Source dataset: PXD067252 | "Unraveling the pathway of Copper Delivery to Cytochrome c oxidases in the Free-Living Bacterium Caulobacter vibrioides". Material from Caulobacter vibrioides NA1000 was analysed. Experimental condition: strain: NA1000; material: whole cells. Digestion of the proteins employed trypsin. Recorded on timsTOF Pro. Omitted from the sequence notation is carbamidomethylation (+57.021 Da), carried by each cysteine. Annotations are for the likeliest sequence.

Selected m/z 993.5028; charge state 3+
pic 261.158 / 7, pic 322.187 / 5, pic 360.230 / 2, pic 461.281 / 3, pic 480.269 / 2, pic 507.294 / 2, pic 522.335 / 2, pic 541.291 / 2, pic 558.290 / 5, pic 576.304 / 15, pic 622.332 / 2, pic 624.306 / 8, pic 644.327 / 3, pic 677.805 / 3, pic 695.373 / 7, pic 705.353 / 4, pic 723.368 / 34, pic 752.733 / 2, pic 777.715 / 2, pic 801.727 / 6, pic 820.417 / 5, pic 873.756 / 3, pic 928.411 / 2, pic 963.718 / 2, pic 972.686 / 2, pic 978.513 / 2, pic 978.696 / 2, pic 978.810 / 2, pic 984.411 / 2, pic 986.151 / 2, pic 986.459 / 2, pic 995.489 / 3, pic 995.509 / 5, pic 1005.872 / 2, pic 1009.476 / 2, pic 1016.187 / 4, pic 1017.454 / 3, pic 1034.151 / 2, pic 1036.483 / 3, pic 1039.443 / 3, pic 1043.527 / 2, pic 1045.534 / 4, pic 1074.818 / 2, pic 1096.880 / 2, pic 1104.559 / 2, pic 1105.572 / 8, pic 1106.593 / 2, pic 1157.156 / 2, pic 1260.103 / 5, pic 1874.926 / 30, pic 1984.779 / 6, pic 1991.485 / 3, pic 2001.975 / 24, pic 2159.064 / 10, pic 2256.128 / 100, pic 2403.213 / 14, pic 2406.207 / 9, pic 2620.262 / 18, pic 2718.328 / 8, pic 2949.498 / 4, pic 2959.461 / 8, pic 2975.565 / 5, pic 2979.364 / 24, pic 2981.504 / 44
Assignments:
261.158 b2
322.187 y2
360.230 b3
461.281 b4
558.290 b5-H2O
576.304 b5
695.373 a6
705.353 b6-H2O
723.368 b6
820.417 b7
873.756 y23+++
1104.559 b10
1874.926 y16
2159.064 y19
2256.128 y20
2403.213 y21
2718.328 y24
Candidate: LFVTDFPGVQPPTLITSDHEAIYDFR [probable]
Mass error: +0.1 ppm | Bonds covered: 8 of 25 | Protein match: Glutathione synthetase (gshB, Q9ABS9) | Protein positions: 127-152 | Neutral mass: 2977.487 Da